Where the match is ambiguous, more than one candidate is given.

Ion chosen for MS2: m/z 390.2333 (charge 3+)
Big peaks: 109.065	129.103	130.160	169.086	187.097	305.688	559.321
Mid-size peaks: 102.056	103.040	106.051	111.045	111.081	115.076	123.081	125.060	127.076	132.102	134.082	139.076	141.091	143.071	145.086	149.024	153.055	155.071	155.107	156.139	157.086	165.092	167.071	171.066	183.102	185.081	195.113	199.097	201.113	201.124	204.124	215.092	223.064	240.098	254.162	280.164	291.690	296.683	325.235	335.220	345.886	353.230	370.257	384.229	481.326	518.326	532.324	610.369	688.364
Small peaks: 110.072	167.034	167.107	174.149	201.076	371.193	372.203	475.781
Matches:
1. RPVKEPRSLS 99%
Error: +4.8 ppm
Matched intensity: 28%
From protein: ProSAAS (Pcsk1n, Q9QXV0)
Residues: 35-44
Protein's organism: Mus musculus
Residues whose order the peaks leave open: R1-P2, P6-S8
Fragment matches: 106.051: y1; 559.321: y5; 280.164: y5(2+); 688.364: y6; 254.162: b2; 353.230: b3; 481.326: b4; 610.369: b5; 305.688: b5(2+); 475.781: b8(2+); 532.324: b9(2+); 201.124: y2-H2O; 335.220: b3-H2O; 296.683: b5-H2O(2+); 325.235: a3; 384.229: prec-H2O(3+); 102.056: Imm-E

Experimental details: Sample from Mus musculus. Experimental condition: material: brain; strain: C57BL/KS; genotype: Lepr db/+; health: lean control; time: age 15 weeks. The peptides went into the measurement without being digested by a protease. MS2 fragmentation method: HCD.